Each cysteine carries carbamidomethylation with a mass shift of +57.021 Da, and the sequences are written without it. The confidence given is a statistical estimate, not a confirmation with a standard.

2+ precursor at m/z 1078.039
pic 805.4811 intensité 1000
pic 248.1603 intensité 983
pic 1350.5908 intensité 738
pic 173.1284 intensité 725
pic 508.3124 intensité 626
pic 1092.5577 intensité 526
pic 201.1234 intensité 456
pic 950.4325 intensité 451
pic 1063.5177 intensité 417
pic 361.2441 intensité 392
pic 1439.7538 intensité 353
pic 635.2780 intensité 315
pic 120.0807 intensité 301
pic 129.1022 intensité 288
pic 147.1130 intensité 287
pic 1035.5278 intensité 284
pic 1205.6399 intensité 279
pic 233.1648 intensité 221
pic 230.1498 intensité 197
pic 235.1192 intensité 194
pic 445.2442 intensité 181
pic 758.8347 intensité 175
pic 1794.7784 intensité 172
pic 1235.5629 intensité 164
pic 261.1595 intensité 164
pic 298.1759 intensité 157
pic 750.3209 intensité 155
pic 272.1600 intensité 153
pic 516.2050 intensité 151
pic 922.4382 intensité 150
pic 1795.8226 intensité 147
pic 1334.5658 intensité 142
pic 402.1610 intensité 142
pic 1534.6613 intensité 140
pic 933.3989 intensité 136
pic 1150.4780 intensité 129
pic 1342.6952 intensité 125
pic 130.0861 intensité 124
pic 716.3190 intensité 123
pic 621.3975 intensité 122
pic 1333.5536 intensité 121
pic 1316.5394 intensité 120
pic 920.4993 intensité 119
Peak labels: 147.1130 -> y(1)+ +K, 248.1603 -> y(2)+ +T, 361.2441 -> y(3)+ +I, 508.3124 -> y(4)+ +F, 621.3975 -> y(5)+ +I, 805.4811 -> y(7)+ +PS, 920.4993 -> y(8)+ +D, 1035.5278 -> y(9)+ +D, 1092.5577 -> y(10)+ +G, 1205.6399 -> y(11)+ +I, 1342.6952 -> y(12)+ +H, 1439.7538 -> y(13)+ +P, 201.1234 -> b(2)+ +SI, 272.1600 -> b(3)+ +A, 716.3190 -> b(8)+, 950.4325 -> b(10)+ +PH, 1063.5177 -> b(11)+ +I, 1235.5629 -> b(13)+ +GD, 1350.5908 -> b(14)+ +D, 129.1022 -> y(1)-H2O+, 130.0861 -> y(1)-NH3+, 230.1498 -> y(2)-H2O+, 933.3989 -> b(10)-NH3+, 1333.5536 -> b(14)-NH3+, 758.8347 -> b(16)-H2O++, 173.1284 -> a(2)+, 922.4382 -> a(10)+, 233.1648 -> IF-CO internal, 235.1192 -> PH internal, 261.1595 -> IF internal, 298.1759 -> PSI internal, 445.2442 -> PSIF internal, 635.2780 -> PHIGDD internal, 120.0807 -> imm. F, 1334.5658 -> b(14)-NH3+ isotope
Match: SIAGGTDNPHIGDDPSIFITK
Confidence in the match: very high
Could also be: none found
Formula: C94H147N25O33; Calculated monoisotopic mass: 2154.0593 Da; Cleavages seen: 14 of 20; Source protein: Disks large homolog 4 (DLG4, P78352); Residues: 78-98; Protein's organism: Homo sapiens; Order not shown by the fragments: S1-I2, G4-N8, P15-S16

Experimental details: Sample source (organism): Homo sapiens. The sample: clinical group: histologically normal; time: adult; material: retina; extract: basic reversed-phase peptide fractionation; method: basic reversed-phase fractionation, LTQ Orbitrap Elite; fraction: 07. Note that fragmentation was by HCD.